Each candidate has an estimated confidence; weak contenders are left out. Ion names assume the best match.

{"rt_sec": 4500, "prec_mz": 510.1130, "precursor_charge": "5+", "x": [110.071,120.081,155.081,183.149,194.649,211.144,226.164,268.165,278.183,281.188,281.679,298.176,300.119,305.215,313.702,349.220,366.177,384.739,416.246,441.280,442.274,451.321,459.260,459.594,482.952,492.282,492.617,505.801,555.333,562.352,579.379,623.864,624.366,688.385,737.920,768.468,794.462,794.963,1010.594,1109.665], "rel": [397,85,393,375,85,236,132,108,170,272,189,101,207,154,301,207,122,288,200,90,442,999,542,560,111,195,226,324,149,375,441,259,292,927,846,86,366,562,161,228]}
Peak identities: y1 (451.321); b10^2 (688.385); b11^2 (737.920); b12^2 13C (794.963); b10^3 13C (459.594); b10^3 (459.260); b1 (442.274); y2 (579.379); imm. H (110.071); int PG (155.081); y2-NH3 (562.352); int LP-CO (183.149); b12^2 (794.462); b7^2 (505.801); b3^2 (313.702); b9^2 13C (624.366); b5^2 (384.739); b9^2 (623.864); int LP (211.144); b8 (1109.665); b11^3 13C (492.617); b4^2 (349.220); b9^3 (416.246); b11^3 (492.282); y2-NH3^2 (281.679); b2^2 (278.183); b7 (1010.594); tag ion (305.215); b8^2 (555.333); y1^2 (226.164); int EVH (366.177); int LPG (268.165); b6^2 (441.280); b5 (768.468)
Likeliest peptide: [+304.2071]-HIAAAIEVHEVLLPGLQK[+304.2071] (99%)
Modified residues: a TMTpro tag on the N-terminus and a TMTpro tag on K18 | Matched intensity: 93% | Bonds covered: 14 of 17 | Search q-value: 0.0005 | Species: Homo sapiens | Termini: one end was not made by the enzyme | Residues whose order the peaks leave open: L13-L16

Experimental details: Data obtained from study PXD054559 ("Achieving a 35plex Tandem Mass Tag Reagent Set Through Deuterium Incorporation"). Sampled organism(s): Homo sapiens. Conditions of this sample: material: cells. Digestion enzyme: trypsin. Dissociation method: HCD.